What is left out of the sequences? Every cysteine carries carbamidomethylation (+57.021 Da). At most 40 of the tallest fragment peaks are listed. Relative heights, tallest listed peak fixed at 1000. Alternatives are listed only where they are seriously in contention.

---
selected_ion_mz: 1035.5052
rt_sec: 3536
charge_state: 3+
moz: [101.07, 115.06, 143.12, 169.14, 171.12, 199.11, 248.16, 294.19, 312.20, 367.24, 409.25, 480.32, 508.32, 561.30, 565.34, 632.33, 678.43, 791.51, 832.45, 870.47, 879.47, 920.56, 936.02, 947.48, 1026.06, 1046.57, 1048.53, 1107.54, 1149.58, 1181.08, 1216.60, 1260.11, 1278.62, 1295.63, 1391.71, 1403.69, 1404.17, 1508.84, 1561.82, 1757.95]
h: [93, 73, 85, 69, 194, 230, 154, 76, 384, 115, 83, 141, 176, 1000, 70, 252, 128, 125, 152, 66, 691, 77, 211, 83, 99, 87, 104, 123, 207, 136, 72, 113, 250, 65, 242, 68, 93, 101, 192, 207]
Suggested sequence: GLQTDASAFGSTYELECDLPLKEFEQR
Match probability: 60%
Not ruled out: nothing close
Measured neutral mass: 3103.494 Da
Interpreted peaks: 1046.57 -> y8; 1107.54 -> y18 2+; 1181.08 -> y19 2+; 1216.60 -> y20 2+; 1260.11 -> y21 2+; 1295.63 -> y22 2+; 171.12 -> b2; 143.12 -> a2; 101.07 -> immonium Q
Looks chimeric with: TPLPVGLLETTDSLAPSETK, charge 2, m/z 1035.07; its peaks: 199.11 -> b2; 248.16 -> y2; 312.20 -> b3; 409.25 -> b4; 508.32 -> b5; 561.30 -> y5; 565.34 -> b6; 632.33 -> y6; 678.43 -> b7; 791.51 -> b8; 832.45 -> y8; 920.56 -> b9; 947.48 -> y9; 1048.53 -> y10; 1149.58 -> y11; 1278.62 -> y12; 1391.71 -> y13; 1508.84 -> b15; 1561.82 -> y15; 1757.95 -> y17

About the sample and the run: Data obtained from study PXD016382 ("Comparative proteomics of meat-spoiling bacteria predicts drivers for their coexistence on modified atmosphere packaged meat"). Recorded for this sample: material: bacterial cells; medium: meat simulation medium; time: exponential growth phase. The enzyme used for digestion was trypsin. How were the spectra acquired? On Q Exactive HF-X, using HCD.